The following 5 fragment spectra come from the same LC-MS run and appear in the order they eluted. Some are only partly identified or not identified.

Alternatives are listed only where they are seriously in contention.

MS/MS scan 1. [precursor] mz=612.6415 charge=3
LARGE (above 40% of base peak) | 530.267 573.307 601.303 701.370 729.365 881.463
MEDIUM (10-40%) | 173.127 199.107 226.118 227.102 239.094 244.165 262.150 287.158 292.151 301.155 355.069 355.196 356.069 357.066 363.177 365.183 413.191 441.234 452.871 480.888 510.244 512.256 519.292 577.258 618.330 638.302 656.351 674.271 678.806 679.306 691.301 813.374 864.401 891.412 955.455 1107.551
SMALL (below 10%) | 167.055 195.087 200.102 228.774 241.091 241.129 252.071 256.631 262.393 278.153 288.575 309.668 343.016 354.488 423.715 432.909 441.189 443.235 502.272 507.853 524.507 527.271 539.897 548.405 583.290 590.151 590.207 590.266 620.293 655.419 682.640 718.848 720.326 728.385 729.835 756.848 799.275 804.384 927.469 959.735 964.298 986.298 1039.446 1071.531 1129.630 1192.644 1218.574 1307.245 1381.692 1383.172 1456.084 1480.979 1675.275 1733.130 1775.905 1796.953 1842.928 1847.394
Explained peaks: 244.165 y2, 519.292 y4, 656.351 y5, 881.463 y7, 441.234 y7 2+, 1107.551 y9, 443.235 b5, 530.267 b6, 601.303 b7, 301.155 b7 2+, 729.365 b8, 365.183 b8 2+, 955.455 b10, 355.196 y3-NH3, 1218.574 y10-NH3, 241.129 b2-NH3, 512.256 b6-H2O, 256.631 b6-H2O 2+, 583.290 b7-H2O, 292.151 b7-H2O 2+, 502.272 a6, 573.307 a7, 701.370 a8, 199.107 internal PE-CO, 200.102 internal AQ, 226.118 internal QP, 227.102 internal PE, 363.177 internal PQH, 413.191 internal QHF, 510.244 internal PQHF, 638.302 internal PQHFQ
Plausible peptides: {"SR(+14.02)GAGSAQPEPQHFQPK": "very likely"}
Calculated monoisotopic mass: 1834.9074 Da
Intensity explained: 56%
Bond coverage: 8 of 16
Protein match: Kinesin-like protein KIF1C (KIF1C, O43896)
Protein positions: 1040-1056
Precursor neutral mass: 1834.903 Da

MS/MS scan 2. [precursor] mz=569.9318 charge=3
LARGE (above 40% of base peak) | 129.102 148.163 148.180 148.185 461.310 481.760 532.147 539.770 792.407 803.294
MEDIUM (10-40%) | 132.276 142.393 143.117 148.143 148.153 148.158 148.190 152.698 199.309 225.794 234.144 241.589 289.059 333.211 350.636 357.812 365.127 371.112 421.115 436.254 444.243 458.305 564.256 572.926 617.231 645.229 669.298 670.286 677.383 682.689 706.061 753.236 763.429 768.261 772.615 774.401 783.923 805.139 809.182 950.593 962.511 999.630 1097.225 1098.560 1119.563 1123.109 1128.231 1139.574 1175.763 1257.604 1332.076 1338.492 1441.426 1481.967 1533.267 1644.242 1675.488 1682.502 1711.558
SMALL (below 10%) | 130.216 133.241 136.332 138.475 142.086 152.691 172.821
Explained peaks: 234.144 y2, 333.211 y3, 461.310 y4, 677.383 y6, 792.407 y7, 962.511 y9, 481.760 y9 2+, 289.059 b2, 532.147 b4, 645.229 b5, 803.294 b7, 129.102 y1-H2O, 774.401 y7-H2O, 444.243 y8-H2O 2+, 365.127 b6-NH3 2+, 617.231 a5, 564.256 p-NH3 3+
Plausible peptides: {"C(+47.98)HDQLTGLDSEKVSK": "very likely"}
Calculated monoisotopic mass: 1706.7781 Da
Intensity explained: 34%
Bond coverage: 10 of 14
Protein match: Kinesin-like protein KIF1C (KIF1C, O43896)
Protein positions: 229-243
Precursor neutral mass: 1706.774 Da

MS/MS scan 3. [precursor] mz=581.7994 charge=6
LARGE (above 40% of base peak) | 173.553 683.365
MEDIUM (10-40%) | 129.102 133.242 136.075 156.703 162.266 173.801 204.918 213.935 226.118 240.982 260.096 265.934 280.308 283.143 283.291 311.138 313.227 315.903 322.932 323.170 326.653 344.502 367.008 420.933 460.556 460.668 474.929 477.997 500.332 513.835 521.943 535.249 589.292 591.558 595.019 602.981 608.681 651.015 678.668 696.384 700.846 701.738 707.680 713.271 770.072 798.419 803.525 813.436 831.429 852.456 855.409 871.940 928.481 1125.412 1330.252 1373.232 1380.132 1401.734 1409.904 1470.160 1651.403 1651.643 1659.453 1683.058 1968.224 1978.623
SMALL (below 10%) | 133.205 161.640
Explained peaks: 831.429 y7, 928.481 y8, 1401.734 y12, 798.419 y14 2+, 651.015 y17 3+, 683.365 y18 3+, 770.072 y20 3+, 855.409 b7, 589.292 b10 2+, 813.436 y7-H2O, 871.940 p 4+, 323.170 internal PQP, 136.075 imm Y
Plausible peptides: {"KHNSYPQPPQPYPAQRPPGPRYPPYTTPPR as its M+1 isotope": "very likely"}
Calculated monoisotopic mass: 3483.7589 Da
Intensity explained: 27%
Bond coverage: 8 of 29
Protein match: Kinesin-like protein KIF1C (KIF1C, O43896)
Protein positions: 1057-1086
Precursor neutral mass: 3484.753 Da (M+1 peak)

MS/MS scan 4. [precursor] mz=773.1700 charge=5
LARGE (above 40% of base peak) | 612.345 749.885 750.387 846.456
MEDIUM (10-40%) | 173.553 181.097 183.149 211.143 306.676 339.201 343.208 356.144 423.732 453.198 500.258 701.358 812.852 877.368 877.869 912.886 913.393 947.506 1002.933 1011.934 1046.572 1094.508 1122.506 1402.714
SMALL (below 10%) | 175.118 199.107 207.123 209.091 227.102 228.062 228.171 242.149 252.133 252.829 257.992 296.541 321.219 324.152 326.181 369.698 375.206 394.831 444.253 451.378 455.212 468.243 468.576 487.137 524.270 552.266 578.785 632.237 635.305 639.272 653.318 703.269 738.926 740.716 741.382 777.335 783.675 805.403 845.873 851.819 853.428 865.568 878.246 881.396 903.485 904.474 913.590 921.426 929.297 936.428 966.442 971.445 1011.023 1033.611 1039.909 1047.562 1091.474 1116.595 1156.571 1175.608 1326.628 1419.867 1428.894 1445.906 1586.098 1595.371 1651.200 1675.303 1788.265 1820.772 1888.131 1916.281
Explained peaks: 175.118 y1, 343.208 y3, 444.253 y4, 612.345 y6, 306.676 y6 2+, 375.206 y7 2+, 846.456 y8, 423.732 y8 2+, 947.506 y9, 1046.572 y10, 1175.608 y11, 701.358 y13 2+, 749.885 y14 2+, 500.258 y14 3+, 936.428 b8, 1122.506 b9, 812.852 b15 2+, 877.368 b16 2+, 912.886 b17 2+, 1011.934 b19 2+, 971.445 b27 3+, 326.181 y3-NH3, 805.403 y15-NH3 2+, 1002.933 b19-H2O 2+, 1094.508 a9, 324.152 internal PPE, 339.201 internal PLQ, 356.144 internal PEE, 453.198 internal PPEE, 455.212 internal PEEV, 552.266 internal PPEEV, 750.387 y14 2+ isotope, 877.869 b16 2+ isotope, 913.393 b17 2+ isotope
Plausible peptides: {"SNPQHRESWPGM(+15.99)GSGEAPTPLQPPEEVTPHPATPAR as its M+3 isotope": "likely", "SNPQHRESWP(+15.99)GMGSGEAPTPLQPPEEVTPHPATPAR as its M+3 isotope": "long shot"}
Protein match: Kinesin-like protein KIF1C (KIF1C, O43896)
Protein positions: 983-1018
Precursor neutral mass: 3860.814 Da (M+3 peak)

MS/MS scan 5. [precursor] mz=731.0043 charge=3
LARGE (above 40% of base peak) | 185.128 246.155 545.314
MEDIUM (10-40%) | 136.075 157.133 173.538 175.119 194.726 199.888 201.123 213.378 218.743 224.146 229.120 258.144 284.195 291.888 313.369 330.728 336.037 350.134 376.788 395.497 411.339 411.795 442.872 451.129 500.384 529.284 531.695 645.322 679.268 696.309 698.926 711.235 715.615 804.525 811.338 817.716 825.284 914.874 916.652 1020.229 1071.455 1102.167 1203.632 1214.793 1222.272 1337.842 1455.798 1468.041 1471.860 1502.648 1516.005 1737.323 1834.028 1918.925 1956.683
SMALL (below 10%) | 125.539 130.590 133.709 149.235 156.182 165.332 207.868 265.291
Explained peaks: 175.119 y1, 246.155 y2, 545.314 y5, 696.309 y6, 811.338 y7, 1071.455 y9, 185.128 b2, 284.195 b3, 157.133 a2, 350.134 internal YAD, 136.075 imm Y
Plausible peptides: {"LAVTSYADIADLM(+15.99)DC(+47.98)GNKAR": "toss-up"}
Precursor neutral mass: 2189.991 Da

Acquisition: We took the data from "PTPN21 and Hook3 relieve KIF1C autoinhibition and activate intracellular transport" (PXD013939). The origin of the sample is Homo sapiens. Conditions of this sample: material: purified recombinant KIF1C-GFP; treatment: none (KIF1C alone); salt: 150 mM NaCl. The peptides result from digestion with trypsin. The data come from Orbitrap Fusion.